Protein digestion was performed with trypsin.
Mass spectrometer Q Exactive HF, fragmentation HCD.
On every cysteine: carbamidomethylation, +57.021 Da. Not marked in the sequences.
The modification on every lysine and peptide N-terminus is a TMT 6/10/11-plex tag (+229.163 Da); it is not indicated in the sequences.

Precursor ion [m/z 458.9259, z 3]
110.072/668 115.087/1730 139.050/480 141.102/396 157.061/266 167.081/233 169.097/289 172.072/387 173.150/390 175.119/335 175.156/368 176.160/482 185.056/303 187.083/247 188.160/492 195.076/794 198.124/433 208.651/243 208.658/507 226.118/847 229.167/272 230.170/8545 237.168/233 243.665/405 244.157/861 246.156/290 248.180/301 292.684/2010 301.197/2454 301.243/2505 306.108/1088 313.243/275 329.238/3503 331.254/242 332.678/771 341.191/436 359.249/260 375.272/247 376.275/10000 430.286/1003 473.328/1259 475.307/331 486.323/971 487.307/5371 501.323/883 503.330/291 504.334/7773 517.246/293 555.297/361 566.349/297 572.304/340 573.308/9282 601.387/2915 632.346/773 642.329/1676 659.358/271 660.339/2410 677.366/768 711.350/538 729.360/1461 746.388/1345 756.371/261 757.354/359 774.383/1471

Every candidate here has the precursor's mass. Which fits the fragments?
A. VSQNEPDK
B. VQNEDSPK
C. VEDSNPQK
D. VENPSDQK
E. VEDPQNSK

Option: C; peptide: VEDSNPQK.

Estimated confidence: firm
Assigned peaks:
y1 376.28
y2 504.33
y3 601.39
y3^2+ 301.20
b1 329.24
b3 573.31
b4 660.34
b5 774.38
y1-NH3 359.25
y2-H2O 486.32
y2-NH3 487.31
y2-NH3^2+ 244.16
y3-NH3^2+ 292.68
b3-H2O 555.30
b4-H2O 642.33
b5-H2O 756.37
b5-NH3 757.35
a1 301.24
a2 430.29
a4 632.35
a5 746.39
int(PQ-CO) 198.12
int(PQ) 226.12
tag ion 230.17